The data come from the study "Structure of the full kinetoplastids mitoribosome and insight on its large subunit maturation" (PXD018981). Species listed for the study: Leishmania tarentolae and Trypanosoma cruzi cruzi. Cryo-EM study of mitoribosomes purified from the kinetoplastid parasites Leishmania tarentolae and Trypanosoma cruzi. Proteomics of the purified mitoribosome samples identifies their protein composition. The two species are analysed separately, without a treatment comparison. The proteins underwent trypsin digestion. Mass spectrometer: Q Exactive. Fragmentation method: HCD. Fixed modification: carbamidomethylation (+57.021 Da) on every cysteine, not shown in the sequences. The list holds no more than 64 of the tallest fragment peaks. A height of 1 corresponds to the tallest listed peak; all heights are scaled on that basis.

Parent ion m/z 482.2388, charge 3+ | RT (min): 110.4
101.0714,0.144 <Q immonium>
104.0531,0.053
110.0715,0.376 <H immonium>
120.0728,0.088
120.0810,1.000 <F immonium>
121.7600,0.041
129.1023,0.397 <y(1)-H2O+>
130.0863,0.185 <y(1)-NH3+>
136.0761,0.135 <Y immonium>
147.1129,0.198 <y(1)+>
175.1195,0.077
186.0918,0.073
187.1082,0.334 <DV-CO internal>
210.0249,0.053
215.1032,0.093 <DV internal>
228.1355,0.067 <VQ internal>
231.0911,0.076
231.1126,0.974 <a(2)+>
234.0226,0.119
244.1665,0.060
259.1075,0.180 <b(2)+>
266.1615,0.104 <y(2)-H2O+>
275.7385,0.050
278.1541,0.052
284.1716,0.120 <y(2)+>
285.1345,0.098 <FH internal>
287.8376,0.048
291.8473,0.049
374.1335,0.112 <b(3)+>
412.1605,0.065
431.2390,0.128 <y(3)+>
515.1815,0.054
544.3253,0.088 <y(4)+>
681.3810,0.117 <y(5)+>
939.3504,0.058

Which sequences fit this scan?
1. [Gln->pyro-Glu]-QFDVQYHIFHK (prob. 99%)

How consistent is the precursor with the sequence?
The error is +0.7 ppm, given a calculated m/z of 482.2385.

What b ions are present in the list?
b2 and b3.

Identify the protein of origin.
Superoxide dismutase, putative (LtaPh_3027600, A0A640KMR3, Leishmania tarentolae), residues 76 to 86.